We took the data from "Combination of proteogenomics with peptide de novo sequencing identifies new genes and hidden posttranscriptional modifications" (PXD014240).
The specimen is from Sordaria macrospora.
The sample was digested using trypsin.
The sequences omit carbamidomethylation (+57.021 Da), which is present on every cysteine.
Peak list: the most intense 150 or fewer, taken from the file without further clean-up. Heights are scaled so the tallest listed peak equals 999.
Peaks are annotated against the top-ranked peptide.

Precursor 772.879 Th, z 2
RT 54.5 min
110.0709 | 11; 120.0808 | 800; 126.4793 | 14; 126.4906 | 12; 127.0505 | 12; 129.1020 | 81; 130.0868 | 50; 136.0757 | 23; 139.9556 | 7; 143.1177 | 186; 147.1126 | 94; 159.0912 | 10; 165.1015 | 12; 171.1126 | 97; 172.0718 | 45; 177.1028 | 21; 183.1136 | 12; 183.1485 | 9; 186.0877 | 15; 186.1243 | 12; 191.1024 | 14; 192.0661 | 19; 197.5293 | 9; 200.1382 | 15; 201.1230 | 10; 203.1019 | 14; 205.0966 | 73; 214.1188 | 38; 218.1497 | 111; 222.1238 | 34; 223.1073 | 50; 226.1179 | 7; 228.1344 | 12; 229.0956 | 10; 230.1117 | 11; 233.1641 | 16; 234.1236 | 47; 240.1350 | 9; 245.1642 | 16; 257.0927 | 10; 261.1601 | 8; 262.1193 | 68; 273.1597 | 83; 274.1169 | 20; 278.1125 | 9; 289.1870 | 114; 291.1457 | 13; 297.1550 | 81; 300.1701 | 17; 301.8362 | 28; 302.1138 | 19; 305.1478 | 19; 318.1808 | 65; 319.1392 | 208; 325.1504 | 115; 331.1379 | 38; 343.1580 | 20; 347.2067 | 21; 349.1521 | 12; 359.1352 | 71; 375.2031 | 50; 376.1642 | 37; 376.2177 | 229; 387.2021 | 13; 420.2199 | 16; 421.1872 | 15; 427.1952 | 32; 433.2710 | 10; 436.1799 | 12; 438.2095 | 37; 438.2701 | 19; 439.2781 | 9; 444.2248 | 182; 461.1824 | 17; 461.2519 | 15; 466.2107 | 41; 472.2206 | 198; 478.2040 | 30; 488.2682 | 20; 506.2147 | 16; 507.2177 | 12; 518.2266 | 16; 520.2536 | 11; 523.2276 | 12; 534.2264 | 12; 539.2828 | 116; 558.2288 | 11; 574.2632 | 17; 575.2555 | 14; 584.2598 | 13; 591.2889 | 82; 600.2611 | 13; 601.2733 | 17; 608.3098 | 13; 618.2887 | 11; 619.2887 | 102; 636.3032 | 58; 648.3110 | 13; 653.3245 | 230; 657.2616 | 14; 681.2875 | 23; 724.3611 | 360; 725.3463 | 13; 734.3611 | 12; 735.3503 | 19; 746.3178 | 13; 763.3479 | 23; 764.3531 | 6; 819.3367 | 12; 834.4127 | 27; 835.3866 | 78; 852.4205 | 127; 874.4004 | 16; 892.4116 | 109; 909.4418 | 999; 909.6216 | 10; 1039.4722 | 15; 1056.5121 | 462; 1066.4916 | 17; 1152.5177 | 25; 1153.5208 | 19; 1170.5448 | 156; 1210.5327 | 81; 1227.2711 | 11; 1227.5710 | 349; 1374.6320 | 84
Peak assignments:
  147.11 y1
  218.15 y2
  289.19 y3
  376.22 y4
  539.28 y5
  653.32 y6
  724.36 y7
  852.42 y8
  909.44 y9
  1056.51 y10
  1170.54 y11
  1227.57 y12
  1374.63 y13
  171.11 b2
  318.18 b3
  375.20 b4
  129.10 y1-H2O
  130.09 y1-NH3
  200.14 y2-H2O
  201.12 y2-NH3
  834.41 y8-H2O
  835.39 y8-NH3
  892.41 y9-NH3
  300.17 b3-H2O
  472.22 b5-NH3
  619.29 b6-NH3
  1152.52 b11-NH3
  143.12 a2
  347.21 a4
  172.07 internal-GN
  177.10 internal-FG-CO
  186.09 internal-GQ
  205.10 internal-FG
  230.11 internal-SAA
  233.16 internal-LF-CO
  234.12 internal-NF-CO
  261.16 internal-LF
  262.12 internal-NF
  278.11 internal-NY
  319.14 internal-FGN
  349.15 internal-ANY
  376.16 internal-GNFG
  436.18 internal-ANYS
  466.21 internal-FGNF
  120.08 imm F
  136.08 imm Y
  1153.52 b11-NH3 isotope
Rank 1: GLFGNFGQANYSAAK (confidence 99%)
Theoretical neutral mass: 1543.7419 Da
Explained intensity: 76%
Bond coverage: 13 of 14
Protein: Peroxisomal hydratase-dehydrogenase-epimerase (SMACR_09269, A0A8S8ZHD1)
Taxon: Sordaria macrospora
Neutral mass: 1543.743 Da
Specificity: one end was not made by the enzyme